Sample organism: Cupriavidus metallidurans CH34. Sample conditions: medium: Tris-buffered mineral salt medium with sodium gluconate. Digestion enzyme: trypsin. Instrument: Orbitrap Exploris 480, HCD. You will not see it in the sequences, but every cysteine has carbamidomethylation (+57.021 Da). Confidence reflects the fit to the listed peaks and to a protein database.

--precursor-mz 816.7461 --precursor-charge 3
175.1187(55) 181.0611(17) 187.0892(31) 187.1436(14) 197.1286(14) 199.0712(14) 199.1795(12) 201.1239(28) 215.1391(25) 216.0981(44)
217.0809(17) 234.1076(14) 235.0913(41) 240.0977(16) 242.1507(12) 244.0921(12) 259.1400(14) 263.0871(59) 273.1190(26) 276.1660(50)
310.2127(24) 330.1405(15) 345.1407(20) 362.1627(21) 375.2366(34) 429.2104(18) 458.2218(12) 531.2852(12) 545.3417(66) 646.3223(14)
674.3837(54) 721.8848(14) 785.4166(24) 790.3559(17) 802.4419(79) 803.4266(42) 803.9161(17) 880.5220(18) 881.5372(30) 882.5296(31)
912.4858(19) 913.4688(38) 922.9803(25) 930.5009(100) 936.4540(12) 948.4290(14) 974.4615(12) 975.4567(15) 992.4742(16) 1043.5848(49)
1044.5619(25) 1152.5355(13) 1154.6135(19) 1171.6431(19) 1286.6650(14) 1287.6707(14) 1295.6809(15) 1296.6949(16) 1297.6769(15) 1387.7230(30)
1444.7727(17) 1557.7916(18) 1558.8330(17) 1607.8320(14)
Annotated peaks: 175.12 is y1; 276.17 is y2; 375.24 is y3; 545.34 is y5; 674.38 is y6; 802.44 is y7; 930.50 is y8; 1043.58 is y9; 1171.64 is y10; 1286.67 is y11; 1387.72 is y12; 263.09 is b2; 790.36 is b8; 948.43 is b10; 259.14 is y2-NH3; 785.42 is y7-NH3; 912.49 is y8-H2O; 913.47 is y8-NH3; 1154.61 is y10-NH3; 235.09 is a2; 187.14 is int(IT-CO); 197.13 is int(IT-H2O); 199.07 is int(TD-H2O); 201.12 is int(VT); 215.14 is int(IT); 216.10 is int(TGG); 217.08 is int(TD); 242.15 is int(QL); 244.09 is int(DQ); 330.14 is int(TGGN); 345.14 is int(TDQ); 458.22 is int(ITDQ); 1287.67 is y11 M+1
Possible sequences:
- MMVTGGNVTGITDQLQQEGLVTR (0.99)
Modifications: none | Molecular formula: C101H174N30O36S2 | Calculated monoisotopic mass: 2447.2148 Da | Bond coverage: 14 of 22 | Protein: Transcriptional regulator, MarR-family (Rmet_3146, Q1LIK8) | Species: Cupriavidus metallidurans | Observed mass: 2447.216 Da | Order not fixed by the main ion series: V3-V8, T9-G10, G19-L20